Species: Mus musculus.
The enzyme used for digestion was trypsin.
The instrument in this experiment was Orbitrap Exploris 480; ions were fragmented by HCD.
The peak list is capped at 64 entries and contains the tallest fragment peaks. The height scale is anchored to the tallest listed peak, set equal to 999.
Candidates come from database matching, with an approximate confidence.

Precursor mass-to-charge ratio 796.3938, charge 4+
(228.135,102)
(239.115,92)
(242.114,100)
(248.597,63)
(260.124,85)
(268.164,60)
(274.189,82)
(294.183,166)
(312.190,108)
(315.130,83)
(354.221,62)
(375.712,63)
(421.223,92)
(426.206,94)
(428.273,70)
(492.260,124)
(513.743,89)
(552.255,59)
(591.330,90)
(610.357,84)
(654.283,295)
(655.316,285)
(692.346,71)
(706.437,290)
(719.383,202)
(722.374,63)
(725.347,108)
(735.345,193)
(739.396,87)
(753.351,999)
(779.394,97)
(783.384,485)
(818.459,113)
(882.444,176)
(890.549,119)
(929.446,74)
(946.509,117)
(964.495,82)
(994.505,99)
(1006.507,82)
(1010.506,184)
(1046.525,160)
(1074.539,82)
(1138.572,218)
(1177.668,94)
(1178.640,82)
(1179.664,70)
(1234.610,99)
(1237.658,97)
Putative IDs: {"THTQDAVPLTLGQEFSGYVQQVQYAM[Oxidation]VR": 0.90}
Theoretical neutral mass: 3181.5502 Da; Precursor mass error: -1.3 ppm; Share of listed intensity explained: 65%; Bonds covered: 12 of 27; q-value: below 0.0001; Taxon: Mus musculus
Interpreted peaks:
(228.135,102) [internal VQ]
(239.115,92) [b2]
(242.114,100) [?]
(248.597,63) [?]
(260.124,85) [?]
(268.164,60) [internal AVP]
(274.189,82) [y2]
(294.183,166) [internal PLT-H2O]
(312.190,108) [internal PLT]
(315.130,83) [internal QDA]
(354.221,62) [?]
(375.712,63) [?]
(421.223,92) [y3]
(426.206,94) [?]
(428.273,70) [?]
(492.260,124) [y4]
(513.743,89) [?]
(552.255,59) [?]
(591.330,90) [?]
(610.357,84) [internal PLTLGQ]
(654.283,295) [b6]
(655.316,285) [y5]
(692.346,71) [y11-NH3 2+]
(706.437,290) [?]
(719.383,202) [y6-CH4SO]
(722.374,63) [?]
(725.347,108) [?]
(735.345,193) [b7-H2O]
(739.396,87) [?]
(753.351,999) [b7]
(779.394,97) [?]
(783.384,485) [y6]
(818.459,113) [?]
(882.444,176) [y7]
(890.549,119) [?]
(929.446,74) [?]
(946.509,117) [y8-CH4SO]
(964.495,82) [?]
(994.505,99) [?]
(1006.507,82) [?]
(1010.506,184) [y8]
(1046.525,160) [b10-H2O]
(1074.539,82) [?]
(1138.572,218) [y9]
(1177.668,94) [?]
(1178.640,82) [?]
(1179.664,70) [?]
(1234.610,99) [?]
(1237.658,97) [y10]